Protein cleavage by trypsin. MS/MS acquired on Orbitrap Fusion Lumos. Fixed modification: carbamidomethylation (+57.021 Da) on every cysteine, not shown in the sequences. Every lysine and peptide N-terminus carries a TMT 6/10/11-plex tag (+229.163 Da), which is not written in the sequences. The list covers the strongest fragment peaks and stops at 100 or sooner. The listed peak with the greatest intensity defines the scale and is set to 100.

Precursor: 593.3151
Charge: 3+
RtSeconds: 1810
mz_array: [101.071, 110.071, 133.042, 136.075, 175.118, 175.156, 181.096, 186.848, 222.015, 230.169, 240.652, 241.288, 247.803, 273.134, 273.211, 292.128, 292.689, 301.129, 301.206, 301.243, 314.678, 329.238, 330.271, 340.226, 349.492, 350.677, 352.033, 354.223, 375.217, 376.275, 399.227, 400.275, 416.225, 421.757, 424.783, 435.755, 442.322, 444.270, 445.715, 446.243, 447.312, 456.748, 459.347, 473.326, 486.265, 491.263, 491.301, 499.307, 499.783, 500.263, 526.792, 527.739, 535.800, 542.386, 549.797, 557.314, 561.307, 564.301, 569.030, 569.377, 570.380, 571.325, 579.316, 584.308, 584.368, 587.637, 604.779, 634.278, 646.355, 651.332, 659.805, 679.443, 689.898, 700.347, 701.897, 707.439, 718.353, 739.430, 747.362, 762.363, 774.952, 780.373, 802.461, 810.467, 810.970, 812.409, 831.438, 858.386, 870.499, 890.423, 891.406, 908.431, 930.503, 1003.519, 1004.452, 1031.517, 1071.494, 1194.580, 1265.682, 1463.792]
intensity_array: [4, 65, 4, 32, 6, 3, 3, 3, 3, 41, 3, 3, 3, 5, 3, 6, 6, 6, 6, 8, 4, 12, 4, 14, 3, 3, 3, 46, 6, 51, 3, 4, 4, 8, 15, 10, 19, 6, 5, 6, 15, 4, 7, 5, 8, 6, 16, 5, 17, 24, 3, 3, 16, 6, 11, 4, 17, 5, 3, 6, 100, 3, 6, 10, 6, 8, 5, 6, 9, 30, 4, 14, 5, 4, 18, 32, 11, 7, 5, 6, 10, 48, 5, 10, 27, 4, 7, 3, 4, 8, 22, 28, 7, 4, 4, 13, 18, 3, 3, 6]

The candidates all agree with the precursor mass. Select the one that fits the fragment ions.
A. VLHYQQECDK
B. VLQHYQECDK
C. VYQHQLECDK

Candidate B: VLQHYQECDK. Compare the matched b and y ions: 11 for A, 16 for B and 7 for C.

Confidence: high
Annotated peaks: 570.380 [b3] | 110.071 [immonium H] | 376.275 [y1] | 780.373 [y4] | 354.223 [b4++] | 230.169 [cleaved tag] | 136.075 [immonium Y] | 707.439 [b4] | 651.332 [y3] | 908.431 [y5] | 891.406 [y5-NH3] | 442.322 [b2] | 1071.494 [y6] | 499.783 [b6++] | 491.301 [y2] | 679.443 [a4] | 329.238 [b1] | 435.755 [b5++] | 587.637 [prec-NH3+++] | 301.243 [a1] | 890.423 [y5-H2O] | 762.363 [y4-H2O] | 542.386 [a3] | 292.128 [int YQ] | 301.129 [int HY] | 564.301 [b7++] | 445.715 [y5-H2O++] | 604.779 [y7++] | 273.134 [int HY-CO] | 870.499 [b5] | 133.042 [immonium C(cam)] | 659.805 [y8-H2O++] | 101.071 [immonium Q] | 527.739 [y6-NH3++]